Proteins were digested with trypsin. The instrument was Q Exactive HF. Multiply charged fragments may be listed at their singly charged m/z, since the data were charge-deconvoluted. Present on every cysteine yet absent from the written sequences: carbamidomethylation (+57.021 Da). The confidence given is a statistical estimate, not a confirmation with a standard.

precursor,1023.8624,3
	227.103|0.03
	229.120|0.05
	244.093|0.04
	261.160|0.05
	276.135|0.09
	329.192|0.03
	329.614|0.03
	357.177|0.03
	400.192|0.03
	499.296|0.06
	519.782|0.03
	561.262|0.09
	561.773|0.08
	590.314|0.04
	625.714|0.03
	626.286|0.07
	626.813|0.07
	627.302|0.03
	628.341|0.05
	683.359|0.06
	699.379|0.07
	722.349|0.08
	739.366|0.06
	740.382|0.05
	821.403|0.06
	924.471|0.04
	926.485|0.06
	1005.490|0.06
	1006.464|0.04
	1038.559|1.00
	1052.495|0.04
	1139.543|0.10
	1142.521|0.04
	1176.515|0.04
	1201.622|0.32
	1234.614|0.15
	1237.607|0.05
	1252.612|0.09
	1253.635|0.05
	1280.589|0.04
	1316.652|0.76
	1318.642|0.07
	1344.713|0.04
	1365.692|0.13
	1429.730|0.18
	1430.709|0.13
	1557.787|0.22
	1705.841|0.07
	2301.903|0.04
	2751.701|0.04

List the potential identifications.
1) QRDPEIGQQSLLFQIDYPEIAEGIGPR [0.99]

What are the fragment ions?
227.10 int(PE) | 229.12 int(ID) | 261.16 int(LF) | 276.14 int(FQ) | 329.19 y3 | 357.18 int(QID) | 400.19 b3 | 499.30 y5 | 519.78 y10++ | 561.26 b10-H2O++ | 561.77 b10-NH3++ | 626.29 b5 | 626.81 b11++ | 628.34 y6 | 683.36 b12++ | 699.38 y7 | 722.35 b6-NH3 | 739.37 b6 | 924.47 b8 | 1038.56 y10 | 1052.50 b9 | 1139.54 b10 | 1201.62 y11 | 1234.61 b11-H2O | 1252.61 b11 | 1316.65 y12 | 1365.69 b12 | 1429.73 y13 | 1557.79 y14